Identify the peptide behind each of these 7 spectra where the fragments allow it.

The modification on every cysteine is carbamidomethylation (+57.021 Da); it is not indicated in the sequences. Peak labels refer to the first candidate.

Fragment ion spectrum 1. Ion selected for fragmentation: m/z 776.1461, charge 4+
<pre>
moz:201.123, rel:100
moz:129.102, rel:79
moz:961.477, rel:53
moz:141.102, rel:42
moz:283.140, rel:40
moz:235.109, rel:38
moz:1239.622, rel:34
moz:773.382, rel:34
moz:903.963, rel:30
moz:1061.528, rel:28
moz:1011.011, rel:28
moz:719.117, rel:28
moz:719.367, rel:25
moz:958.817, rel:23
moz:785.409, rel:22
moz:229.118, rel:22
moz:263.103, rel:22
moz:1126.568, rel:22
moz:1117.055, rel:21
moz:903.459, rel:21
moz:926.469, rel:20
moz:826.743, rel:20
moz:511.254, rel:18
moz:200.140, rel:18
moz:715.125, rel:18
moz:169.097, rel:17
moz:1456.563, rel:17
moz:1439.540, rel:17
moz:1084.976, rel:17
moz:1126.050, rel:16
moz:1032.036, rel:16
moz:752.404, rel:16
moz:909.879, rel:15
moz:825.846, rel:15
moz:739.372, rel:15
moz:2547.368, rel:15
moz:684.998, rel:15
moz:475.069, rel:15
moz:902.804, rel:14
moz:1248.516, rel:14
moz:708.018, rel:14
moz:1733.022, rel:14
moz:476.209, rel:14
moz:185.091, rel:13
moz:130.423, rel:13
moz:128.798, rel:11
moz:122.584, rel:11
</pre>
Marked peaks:
201.123 → a2
229.118 → b2
283.140 → internal PAN
511.254 → b5
708.018 → y19+++
719.117 → y26++++
719.367 → y26++++ 13C
739.372 → b7
773.382 → y7
826.743 → y22+++
903.963 → y16++
961.477 → y17++
1011.011 → y18++
1061.528 → y19++
1117.055 → y20-NH3++
1239.622 → y22++
Interpretation: DLPANIDIQTVN(deam)THKFSTFGKDESPLRG [high, 85%]
Formula: C136H213N37O46
Intensity explained: 45%
Bond coverage: 9 of 27
Protein: Protein 4.1 homolog isoform X1 (LOC113494423, A0A7E5VJS5)
Neutral mass: 3100.555 Da

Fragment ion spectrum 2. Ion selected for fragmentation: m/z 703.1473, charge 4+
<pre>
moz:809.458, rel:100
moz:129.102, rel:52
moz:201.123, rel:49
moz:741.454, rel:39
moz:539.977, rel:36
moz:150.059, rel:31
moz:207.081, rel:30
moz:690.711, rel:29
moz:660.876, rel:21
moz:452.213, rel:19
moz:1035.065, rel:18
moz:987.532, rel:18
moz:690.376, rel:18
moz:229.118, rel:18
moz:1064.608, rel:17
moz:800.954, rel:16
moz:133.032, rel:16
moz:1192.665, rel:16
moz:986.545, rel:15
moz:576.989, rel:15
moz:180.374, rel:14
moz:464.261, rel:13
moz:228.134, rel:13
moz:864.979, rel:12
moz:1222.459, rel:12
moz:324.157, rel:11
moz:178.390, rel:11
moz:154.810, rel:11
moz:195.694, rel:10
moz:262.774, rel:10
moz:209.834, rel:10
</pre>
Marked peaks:
129.102 → y1-H2O
201.123 → a2
229.118 → b2
324.157 → internal PPE
452.213 → internal PPEQ
539.977 → y16+++
660.876 → y13++
690.376 → y20+++
690.711 → y20+++ 13C
741.454 → b7
800.954 → y16-NH3++
809.458 → y16++
864.979 → y17-NH3++
986.545 → y19++
1035.065 → y20++
1064.608 → b10
1192.665 → b11
Interpretation: DISLKIAPPEQPLSFGGKNKQAAGSKK [low, 60%]
Neutral mass: 2808.560 Da

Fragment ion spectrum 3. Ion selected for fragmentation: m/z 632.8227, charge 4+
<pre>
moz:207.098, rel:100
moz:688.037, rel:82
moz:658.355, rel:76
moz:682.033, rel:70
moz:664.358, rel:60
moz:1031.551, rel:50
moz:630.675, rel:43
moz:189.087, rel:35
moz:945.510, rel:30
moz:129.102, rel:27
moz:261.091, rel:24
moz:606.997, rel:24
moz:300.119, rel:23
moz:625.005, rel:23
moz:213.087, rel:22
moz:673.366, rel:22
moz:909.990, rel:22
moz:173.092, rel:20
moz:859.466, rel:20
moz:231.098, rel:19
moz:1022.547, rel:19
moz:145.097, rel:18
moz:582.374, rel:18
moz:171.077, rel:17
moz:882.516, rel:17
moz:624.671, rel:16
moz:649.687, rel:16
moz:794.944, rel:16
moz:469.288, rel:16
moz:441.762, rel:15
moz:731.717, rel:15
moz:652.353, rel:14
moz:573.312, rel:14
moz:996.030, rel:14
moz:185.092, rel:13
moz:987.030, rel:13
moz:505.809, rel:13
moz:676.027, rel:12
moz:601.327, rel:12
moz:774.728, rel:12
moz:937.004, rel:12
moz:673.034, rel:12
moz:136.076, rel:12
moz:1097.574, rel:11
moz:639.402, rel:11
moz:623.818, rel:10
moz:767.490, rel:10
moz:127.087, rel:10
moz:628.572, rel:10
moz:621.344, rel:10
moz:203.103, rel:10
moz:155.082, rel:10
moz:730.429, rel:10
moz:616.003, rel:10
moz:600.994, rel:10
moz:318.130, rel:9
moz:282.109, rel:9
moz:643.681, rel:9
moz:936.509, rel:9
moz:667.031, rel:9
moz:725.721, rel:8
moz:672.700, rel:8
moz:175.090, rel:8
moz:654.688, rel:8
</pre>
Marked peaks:
136.076 → Y immonium
145.097 → internal TA-CO
155.082 → internal TA-H2O
173.092 → internal TA
189.087 → y2-H2O
203.103 → internal TE-CO
207.098 → y2
213.087 → internal TE-H2O
231.098 → internal TE
261.091 → internal ME
318.130 → y3-H2O
441.762 → b9++
469.288 → b5
505.809 → b10++
573.312 → b16+++
582.374 → b6
606.997 → b17+++
628.572 → precursor-NH3++++
630.675 → b18+++
664.358 → b19+++
688.037 → b20+++
730.429 → b14++
731.717 → b21+++
767.490 → b8
774.728 → b22+++
794.944 → b15++
859.466 → b16++
882.516 → b9
909.990 → b17++
936.509 → b18-H2O++
937.004 → b18-NH3++
945.510 → b18++
987.030 → b19-H2O++
996.030 → b19++
1022.547 → b20-H2O++
1031.551 → b20++
Interpretation: GRLAALGKDKGKYTEETATAMETS [very high, 99%]
Formula: C106H178N30O39S
Intensity explained: 63%
Bond coverage: 14 of 23
Protein: 60S ribosomal protein L26 (LOC113505833, A0A7E5WUF4)
Neutral mass: 2527.262 Da
Termini: one end was not made by the enzyme

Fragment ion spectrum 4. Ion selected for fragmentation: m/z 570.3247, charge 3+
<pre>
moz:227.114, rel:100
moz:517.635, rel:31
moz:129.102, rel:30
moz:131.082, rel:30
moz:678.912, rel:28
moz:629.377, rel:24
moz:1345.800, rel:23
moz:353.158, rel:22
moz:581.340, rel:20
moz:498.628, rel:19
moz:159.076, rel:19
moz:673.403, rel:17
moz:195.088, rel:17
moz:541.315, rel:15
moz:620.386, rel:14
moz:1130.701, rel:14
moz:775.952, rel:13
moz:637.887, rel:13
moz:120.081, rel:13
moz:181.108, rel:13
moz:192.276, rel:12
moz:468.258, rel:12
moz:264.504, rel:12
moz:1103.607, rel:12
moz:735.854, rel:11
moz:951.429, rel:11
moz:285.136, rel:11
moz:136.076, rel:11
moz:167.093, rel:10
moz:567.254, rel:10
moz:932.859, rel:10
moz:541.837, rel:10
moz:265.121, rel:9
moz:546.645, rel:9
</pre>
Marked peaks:
131.082 → a2
159.076 → b2
167.093 → internal GH-CO
195.088 → internal GH
227.114 → y2
353.158 → b4
468.258 → b9++
498.628 → y13+++
517.635 → y14+++
541.315 → y15+++
567.254 → b6
581.340 → b11++
629.377 → y11++
637.887 → b12++
673.403 → b13++
678.912 → y12++
775.952 → y14++
1345.800 → b13
Interpretation: SAGHVDIVRLLIAHHA [very high, 99%]
Formula: C76H125N25O20
Intensity explained: 68%
Bond coverage: 11 of 15
Protein: Ankyrin repeat domain-containing protein 17 isoform X1 (LOC113496677, A0A7E5VUF2)
Neutral mass: 1707.952 Da
Termini: one end was not made by the enzyme

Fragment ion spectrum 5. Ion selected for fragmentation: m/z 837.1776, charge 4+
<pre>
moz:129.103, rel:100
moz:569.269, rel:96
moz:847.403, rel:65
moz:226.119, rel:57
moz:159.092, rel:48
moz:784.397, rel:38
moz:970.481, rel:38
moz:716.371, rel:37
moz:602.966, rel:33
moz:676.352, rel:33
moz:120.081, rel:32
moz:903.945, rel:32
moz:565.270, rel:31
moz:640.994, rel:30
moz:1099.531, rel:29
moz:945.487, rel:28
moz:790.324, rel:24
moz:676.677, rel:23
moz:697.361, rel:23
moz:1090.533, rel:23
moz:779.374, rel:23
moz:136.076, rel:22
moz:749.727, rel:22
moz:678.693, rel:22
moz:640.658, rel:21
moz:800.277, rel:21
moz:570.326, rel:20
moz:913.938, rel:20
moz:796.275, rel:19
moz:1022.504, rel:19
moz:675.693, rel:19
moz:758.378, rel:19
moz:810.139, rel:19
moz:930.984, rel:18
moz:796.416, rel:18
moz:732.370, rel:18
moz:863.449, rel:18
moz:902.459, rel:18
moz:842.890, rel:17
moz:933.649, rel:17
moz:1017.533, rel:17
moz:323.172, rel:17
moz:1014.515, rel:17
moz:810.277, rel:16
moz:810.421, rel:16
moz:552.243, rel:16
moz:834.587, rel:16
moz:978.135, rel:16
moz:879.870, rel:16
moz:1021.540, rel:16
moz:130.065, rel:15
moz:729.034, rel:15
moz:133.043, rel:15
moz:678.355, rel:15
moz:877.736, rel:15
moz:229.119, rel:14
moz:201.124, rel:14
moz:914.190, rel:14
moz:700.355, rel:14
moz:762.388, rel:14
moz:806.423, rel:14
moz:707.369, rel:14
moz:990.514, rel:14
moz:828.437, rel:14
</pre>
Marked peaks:
136.076 → Y immonium
159.092 → W immonium
323.172 → internal PPQ
552.243 → y5-NH3
565.270 → b16+++
569.269 → y5
570.326 → b6
602.966 → b17+++
640.658 → b18+++
640.994 → b18+++ 13C
678.355 → b19+++
678.693 → b19+++ 13C
697.361 → y6
716.371 → b20+++
784.397 → y7
847.403 → b16++
903.945 → b17++
970.481 → y8
Interpretation: DAAKAIQTLN(deam)GHGYDHLILNVEWSKPPQNN at M+1 [moderate, 75%]; alternatively DAAKAIQTLNGHGYDHLILNVEWSKPPQNN at M+2 [very low, 10%]
Protein: Eukaryotic translation initiation factor 3 subunit G (LOC113494963, A0A7E5VLY5)
Neutral mass: 3344.681 Da (M+1 peak)

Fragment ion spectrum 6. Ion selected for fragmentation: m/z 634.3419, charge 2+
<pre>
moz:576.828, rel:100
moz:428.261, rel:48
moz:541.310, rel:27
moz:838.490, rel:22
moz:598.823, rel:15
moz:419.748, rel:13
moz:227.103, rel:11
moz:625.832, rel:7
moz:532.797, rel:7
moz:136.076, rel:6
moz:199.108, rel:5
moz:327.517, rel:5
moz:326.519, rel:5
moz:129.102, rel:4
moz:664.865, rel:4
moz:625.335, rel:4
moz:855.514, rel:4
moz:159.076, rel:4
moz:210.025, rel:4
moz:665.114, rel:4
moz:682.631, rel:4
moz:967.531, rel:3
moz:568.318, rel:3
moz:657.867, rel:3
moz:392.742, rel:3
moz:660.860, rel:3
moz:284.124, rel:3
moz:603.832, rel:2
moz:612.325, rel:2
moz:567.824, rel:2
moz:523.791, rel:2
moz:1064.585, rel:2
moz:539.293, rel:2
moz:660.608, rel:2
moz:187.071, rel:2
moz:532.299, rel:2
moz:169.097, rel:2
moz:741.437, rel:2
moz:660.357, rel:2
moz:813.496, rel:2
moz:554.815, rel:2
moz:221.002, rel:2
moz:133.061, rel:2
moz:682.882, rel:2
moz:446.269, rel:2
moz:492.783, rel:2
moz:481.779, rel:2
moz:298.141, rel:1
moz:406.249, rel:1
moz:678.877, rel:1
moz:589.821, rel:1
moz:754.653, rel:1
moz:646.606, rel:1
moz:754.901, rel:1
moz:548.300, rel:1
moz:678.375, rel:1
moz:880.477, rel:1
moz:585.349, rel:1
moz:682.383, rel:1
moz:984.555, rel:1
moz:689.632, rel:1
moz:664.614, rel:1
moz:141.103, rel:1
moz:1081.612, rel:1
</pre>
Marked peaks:
141.103 → internal AP-CO
159.076 → a2
169.097 → internal AP
187.071 → b2
199.108 → internal PE-CO
227.103 → internal PE
284.124 → b3
298.141 → internal APE
419.748 → y8-NH3++
428.261 → y8++
446.269 → y4
492.783 → y9++
532.299 → y10-H2O++
532.797 → y10-NH3++
539.293 → b10++
541.310 → y10++
567.824 → y11-H2O++
568.318 → y11-NH3++
576.828 → y11++
585.349 → y5-NH3
589.821 → b11++
625.335 → precursor-H2O++
625.832 → precursor-NH3++
741.437 → y7-NH3
838.490 → y8-NH3
855.514 → y8
967.531 → y9-NH3
984.555 → y9
1064.585 → y10-NH3
1081.612 → y10
Interpretation: DAPEPGVRVRTA [very high, 99%]
Formula: C53H90N18O18
Intensity explained: 75%
Bond coverage: 7 of 11
Neutral mass: 1266.669 Da
Termini: one end was not made by the enzyme

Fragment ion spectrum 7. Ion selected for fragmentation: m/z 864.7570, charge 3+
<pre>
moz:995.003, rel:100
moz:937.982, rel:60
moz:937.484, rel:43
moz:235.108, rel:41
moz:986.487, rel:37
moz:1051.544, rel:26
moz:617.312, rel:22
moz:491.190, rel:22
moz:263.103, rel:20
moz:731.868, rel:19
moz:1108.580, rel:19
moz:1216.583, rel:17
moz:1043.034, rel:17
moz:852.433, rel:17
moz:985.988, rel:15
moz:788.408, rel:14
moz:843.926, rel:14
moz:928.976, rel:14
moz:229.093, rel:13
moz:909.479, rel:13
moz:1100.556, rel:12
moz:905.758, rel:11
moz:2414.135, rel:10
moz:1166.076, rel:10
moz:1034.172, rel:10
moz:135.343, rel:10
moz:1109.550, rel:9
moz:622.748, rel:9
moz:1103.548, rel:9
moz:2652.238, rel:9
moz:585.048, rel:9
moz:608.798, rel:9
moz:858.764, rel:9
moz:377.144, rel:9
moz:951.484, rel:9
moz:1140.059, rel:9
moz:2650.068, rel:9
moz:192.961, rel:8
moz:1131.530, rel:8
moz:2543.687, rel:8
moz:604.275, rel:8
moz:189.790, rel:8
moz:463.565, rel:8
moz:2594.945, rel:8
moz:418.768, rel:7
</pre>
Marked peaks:
229.093 → internal NN
235.108 → a2
263.103 → b2
377.144 → b3
491.190 → b4
604.275 → b5
608.798 → y12-NH3++
617.312 → y12++
731.868 → y14++
788.408 → y15++
843.926 → y16-NH3++
852.433 → y16++
858.764 → precursor-H2O+++
928.976 → y18-NH3++
937.484 → y18++
937.982 → y18++ 13C
985.988 → y19-H2O++
986.487 → y19-NH3++
995.003 → y19++
1043.034 → y20-NH3++
1051.544 → y20++
1108.580 → y21++
1216.583 → y12-NH3
Interpretation: DFNNIN(deam)GLQLTQPATQGGYGGRRN [high, 85%]
Formula: C109H170N36O38
Intensity explained: 73%
Bond coverage: 9 of 23
Protein: Small ribosomal subunit protein eS17 (LOC113506555, A0A7E5WY31)
Neutral mass: 2591.249 Da

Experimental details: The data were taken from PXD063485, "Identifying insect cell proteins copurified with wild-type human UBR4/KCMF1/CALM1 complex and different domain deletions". The origin of the sample is Trichoplusia ni. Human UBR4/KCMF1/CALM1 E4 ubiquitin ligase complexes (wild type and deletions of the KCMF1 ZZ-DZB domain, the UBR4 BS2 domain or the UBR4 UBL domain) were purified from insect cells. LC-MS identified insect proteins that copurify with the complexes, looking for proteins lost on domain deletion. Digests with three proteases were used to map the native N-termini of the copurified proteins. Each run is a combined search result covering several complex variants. Conditions of this sample: strain: High Five cells; material: purified recombinant human UBR4/KCMF1/CALM1 complex with copurified insect proteins; extract: HisTrap affinity and size-exclusion purification. The enzyme used for digestion was Asp-N. The instrument was Orbitrap Exploris 480, and the fragmentation method was HCD.